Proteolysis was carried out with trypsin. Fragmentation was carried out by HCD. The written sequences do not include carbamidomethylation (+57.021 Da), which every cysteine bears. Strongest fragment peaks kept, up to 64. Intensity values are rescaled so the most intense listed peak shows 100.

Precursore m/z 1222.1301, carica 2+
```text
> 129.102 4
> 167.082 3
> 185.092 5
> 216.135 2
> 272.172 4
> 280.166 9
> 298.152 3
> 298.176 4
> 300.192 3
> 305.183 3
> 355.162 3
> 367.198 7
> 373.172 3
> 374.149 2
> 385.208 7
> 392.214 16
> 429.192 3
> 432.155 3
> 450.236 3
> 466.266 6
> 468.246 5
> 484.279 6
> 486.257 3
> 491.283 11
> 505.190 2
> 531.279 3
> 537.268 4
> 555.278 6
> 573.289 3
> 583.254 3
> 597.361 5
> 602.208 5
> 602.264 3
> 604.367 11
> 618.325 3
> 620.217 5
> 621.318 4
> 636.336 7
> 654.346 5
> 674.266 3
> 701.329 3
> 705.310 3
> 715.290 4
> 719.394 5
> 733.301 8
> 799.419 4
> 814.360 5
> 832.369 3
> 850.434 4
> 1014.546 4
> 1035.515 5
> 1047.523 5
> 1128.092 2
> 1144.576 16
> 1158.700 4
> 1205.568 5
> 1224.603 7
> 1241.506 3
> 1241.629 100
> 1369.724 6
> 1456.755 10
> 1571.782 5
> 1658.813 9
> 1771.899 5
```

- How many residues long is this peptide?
  It contains 23 residues.

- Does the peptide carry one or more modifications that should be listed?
  No, nothing to report.

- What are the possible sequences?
  STPSLSVLSDSKPPPSTYQQAPR
How sure: very high

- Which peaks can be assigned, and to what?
  1241.629 (y11); 1144.576 (y10); 1456.755 (y13); 1658.813 (y15); 280.166 (int(PSL-H2O)); 385.208 (int(PSLS)); 1224.603 (y11-NH3); 484.279 (int(PSLSV)); 555.278 (b6-H2O); 1369.724 (y12); 654.346 (b7-H2O); 597.361 (int(PSLSVL)); 1771.899 (y16); 468.246 (b5-H2O); 1571.782 (y14); 1047.523 (y9); 185.092 (int(PS)); 621.318 (y11^2); 298.176 (int(PSL)); 272.172 (y2); 573.289 (b6); 300.192 (int(LSV)); 355.162 (b4-H2O); 373.172 (b4); 486.257 (b5); 167.082 (int(PS-H2O)); 216.135 (int(SK)); 1128.092 (y21^2)

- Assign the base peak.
  mz=1241.629; ion=y11; description=the last 11 residues (PPPSTYQQAPR), charge 1+

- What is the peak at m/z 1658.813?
  Identity of m/z 1658.813: y15 - the last 15 residues (SDSKPPPSTYQQAPR), charge 1+.

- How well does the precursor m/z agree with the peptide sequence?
  Against the calculated m/z of 1222.1268, the error is +2.7 ppm.